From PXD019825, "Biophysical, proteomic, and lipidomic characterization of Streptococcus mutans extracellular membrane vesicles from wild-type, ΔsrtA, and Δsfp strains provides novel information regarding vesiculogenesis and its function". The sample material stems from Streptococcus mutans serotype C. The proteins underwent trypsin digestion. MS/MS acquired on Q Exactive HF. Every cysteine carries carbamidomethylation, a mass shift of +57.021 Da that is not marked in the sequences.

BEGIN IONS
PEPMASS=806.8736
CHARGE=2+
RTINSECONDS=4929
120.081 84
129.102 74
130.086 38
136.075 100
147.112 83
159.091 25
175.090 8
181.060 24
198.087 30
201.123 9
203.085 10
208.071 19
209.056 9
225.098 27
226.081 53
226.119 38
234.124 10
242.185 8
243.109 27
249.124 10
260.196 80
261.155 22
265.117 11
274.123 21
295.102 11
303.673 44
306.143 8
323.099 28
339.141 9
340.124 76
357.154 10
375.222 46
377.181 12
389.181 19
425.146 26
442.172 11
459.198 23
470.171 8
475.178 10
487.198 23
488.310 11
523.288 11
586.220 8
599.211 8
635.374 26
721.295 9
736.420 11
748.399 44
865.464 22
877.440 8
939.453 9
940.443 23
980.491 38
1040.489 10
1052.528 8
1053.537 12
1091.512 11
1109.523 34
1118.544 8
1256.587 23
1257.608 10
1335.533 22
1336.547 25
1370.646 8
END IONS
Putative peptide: QNNFEDETFLDIK [0.90]
Calculated monoisotopic mass: 1611.7417 Da | Mass error: -5.6 ppm | Cleavages seen: 11 of 12 | From protein: Uncharacterized protein (IGS65_000545, A0AAX1K3T2) | Position in protein: 105-117 | Taxon: Streptococcus mutans | Neutral mass: 1611.733 Da | Residues the ladder does not order: Q1-N2
Ion assignments: 147.112 -> y1, 260.196 -> y2, 375.222 -> y3, 488.310 -> y4, 635.374 -> y5, 736.420 -> y6, 865.464 -> y7, 980.491 -> y8, 1109.523 -> y9, 1370.646 -> y11, 243.109 -> b2, 357.154 -> b3, 129.102 -> y1-H2O, 130.086 -> y1-NH3, 242.185 -> y2-H2O, 1091.512 -> y9-H2O, 225.098 -> b2-H2O, 226.081 -> b2-NH3, 339.141 -> b3-H2O, 340.124 -> b3-NH3, 487.198 -> b4-NH3, 1335.533 -> b11-H2O, 249.124 -> TF internal, 120.081 -> F immonium, 1336.547 -> b11-H2O+i